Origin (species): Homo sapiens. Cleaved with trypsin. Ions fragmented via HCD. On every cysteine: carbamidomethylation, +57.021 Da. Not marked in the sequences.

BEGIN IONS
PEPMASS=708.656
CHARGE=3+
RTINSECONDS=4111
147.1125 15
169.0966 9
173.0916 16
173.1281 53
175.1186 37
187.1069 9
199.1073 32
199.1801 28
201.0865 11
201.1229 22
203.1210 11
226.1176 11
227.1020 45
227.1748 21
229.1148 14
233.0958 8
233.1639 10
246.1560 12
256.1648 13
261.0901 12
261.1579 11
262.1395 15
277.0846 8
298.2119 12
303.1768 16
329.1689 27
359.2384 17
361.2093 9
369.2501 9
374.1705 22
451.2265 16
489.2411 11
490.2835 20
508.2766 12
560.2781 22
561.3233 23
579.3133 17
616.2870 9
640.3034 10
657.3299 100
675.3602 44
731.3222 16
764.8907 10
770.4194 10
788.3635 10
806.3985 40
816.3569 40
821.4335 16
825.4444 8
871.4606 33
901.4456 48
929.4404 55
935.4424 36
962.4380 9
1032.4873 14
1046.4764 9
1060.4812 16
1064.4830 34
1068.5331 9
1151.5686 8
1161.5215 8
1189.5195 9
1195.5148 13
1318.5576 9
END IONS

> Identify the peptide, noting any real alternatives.
AESGRSGGGGLMEEMNAMLAR
Estimated confidence: 0.99
Also possible: none found

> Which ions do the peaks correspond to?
{"y1": 175.1186, "y2": 246.1560, "y3": 359.2384, "y4": 490.2835, "y6": 675.3602, "y7": 806.3985, "y8": 935.4424, "y9": 1064.4830, "y10": 1195.5148, "y19++": 962.4380, "b2": 201.0865, "b10": 816.3569, "b11": 929.4404, "b12": 1060.4812, "b13": 1189.5195, "b14": 1318.5576, "y9-H2O": 1046.4764, "a2": 173.0916, "a10": 788.3635, "a11": 901.4456, "a12": 1032.4873, "a13": 1161.5215, "internal-LME": 374.1705}

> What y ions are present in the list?
y1, y2, y3, y4, y6, y7, y8, y9, y10 and y19.